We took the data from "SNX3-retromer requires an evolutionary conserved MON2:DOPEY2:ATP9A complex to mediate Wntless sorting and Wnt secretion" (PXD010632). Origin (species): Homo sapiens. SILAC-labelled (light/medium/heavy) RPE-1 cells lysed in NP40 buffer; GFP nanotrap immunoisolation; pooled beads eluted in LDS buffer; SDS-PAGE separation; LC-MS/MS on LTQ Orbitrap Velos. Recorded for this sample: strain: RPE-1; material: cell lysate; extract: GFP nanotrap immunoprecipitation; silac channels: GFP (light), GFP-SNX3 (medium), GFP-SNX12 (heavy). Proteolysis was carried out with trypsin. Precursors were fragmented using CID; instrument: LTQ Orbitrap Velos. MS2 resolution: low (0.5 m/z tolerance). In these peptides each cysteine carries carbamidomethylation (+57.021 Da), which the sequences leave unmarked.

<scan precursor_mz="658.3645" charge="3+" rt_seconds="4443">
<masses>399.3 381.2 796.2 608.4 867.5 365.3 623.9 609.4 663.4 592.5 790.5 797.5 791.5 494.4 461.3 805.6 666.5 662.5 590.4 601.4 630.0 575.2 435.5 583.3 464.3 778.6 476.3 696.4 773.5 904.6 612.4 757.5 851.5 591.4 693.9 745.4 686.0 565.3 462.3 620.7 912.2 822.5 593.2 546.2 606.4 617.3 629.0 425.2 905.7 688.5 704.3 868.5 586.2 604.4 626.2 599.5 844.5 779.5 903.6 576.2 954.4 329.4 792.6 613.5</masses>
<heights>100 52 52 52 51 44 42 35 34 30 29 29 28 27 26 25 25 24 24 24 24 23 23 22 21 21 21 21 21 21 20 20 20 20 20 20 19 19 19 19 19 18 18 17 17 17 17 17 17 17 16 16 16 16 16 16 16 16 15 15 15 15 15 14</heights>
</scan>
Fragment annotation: 365.3 y3; 461.3 b4; 464.3 y4; 565.3 y5; 592.5 b11 2+; 608.4 b5; 662.5 y6; 790.5 y7; 867.5 b8; 868.5 b8 13C; 904.6 y8; 912.2 b17 2+ or y17-H2O 2+; 954.4 b9
First choice: K(+4.03)SQIFSTASDNQPTVTIK(+4.03)
Est. probability: 99%
Modified residues: a SILAC label on K1 and a SILAC label on K18
Elemental formula: C85H133[2H]8N23O30
Mass error: -0.0 ppm
Bond coverage: 10 of 17
Protein match: Endoplasmic reticulum chaperone BiP (HSPA5, P11021)
Protein positions: 447-464
Measured neutral mass: 1972.072 Da